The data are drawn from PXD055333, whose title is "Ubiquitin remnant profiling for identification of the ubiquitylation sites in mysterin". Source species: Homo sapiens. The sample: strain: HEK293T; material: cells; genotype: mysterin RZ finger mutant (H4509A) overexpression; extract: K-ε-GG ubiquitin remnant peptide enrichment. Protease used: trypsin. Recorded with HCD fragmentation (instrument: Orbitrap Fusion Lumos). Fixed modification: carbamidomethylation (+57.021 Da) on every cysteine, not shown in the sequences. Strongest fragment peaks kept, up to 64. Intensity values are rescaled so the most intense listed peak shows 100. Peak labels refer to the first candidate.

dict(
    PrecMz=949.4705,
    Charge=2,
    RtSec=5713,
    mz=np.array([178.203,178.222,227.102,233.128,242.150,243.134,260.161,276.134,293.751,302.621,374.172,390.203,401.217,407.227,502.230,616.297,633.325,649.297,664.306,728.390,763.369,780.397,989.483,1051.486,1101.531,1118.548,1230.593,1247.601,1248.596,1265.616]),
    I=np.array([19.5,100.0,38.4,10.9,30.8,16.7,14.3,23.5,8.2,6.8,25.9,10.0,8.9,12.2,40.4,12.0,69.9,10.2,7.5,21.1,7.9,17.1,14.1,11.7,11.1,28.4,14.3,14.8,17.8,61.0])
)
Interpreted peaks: 260.161 is y2 +QL, 407.227 is y3 +F, 633.325 is y5 +PE, 780.397 is y6 +F, 728.390 is b6, 1118.548 is b9 +NFE, 1265.616 is b10 +F, 242.150 is y2-18, 243.134 is y2-17, 390.203 is y3-17, 616.297 is y5-17, 763.369 is y6-17, 1101.531 is b9-17, 1247.601 is b10-18, 1248.596 is b10-17, 227.102 is int. PE, 276.134 is int. FQ, 374.172 is int. EFP, 401.217 is int. TGK[+114.0429], 502.230 is int. PEFQ
Rank 1: LTGK[+114.0429]DVNFEFPEFQL
How sure: 90%
PTMs: a diglycine remnant of ubiquitin on K4
Molecular formula: C88H128N20O27
Intensity explained: 70%
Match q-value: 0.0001
Protein's organism: Homo sapiens
Observed mass: 1896.926 Da
Stretches of unproven order: L1-V6, N7-E9, P11-E12, Q14-L15